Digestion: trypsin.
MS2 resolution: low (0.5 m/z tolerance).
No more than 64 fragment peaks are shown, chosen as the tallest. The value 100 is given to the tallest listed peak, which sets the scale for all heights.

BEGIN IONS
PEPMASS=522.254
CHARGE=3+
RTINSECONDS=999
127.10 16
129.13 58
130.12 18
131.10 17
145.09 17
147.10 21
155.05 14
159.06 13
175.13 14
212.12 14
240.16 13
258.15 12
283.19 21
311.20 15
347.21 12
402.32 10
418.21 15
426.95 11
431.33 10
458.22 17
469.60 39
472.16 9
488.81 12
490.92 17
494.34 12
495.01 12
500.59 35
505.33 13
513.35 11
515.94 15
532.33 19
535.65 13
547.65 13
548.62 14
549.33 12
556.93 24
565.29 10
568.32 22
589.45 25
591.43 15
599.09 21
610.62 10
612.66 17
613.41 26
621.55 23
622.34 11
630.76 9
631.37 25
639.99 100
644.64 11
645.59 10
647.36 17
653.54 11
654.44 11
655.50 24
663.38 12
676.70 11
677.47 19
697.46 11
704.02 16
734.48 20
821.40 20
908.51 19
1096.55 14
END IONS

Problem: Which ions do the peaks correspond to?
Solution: 129.13 is y1-H2O | 469.60 is y15(3+) | 655.50 is y14(2+) | 147.10 is y1 | 734.48 is y7 | 821.40 is y8 | 908.51 is y9 | 532.33 is y5 | 647.36 is y6 | 704.02 is y15(2+) | 1096.55 is y11 | 505.33 is y10(2+) | 159.06 is b2 | 347.21 is y3 | 258.15 is y2-H2O

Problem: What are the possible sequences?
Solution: ASPGGVSTSSSDGKAEK (prob. 99%)

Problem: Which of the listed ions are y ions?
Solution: y1, y3, y5, y6, y7, y8, y9, y10, y11, y14 and y15.

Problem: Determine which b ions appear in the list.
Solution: b2.

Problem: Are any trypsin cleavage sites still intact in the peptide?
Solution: After K14; 1 in total.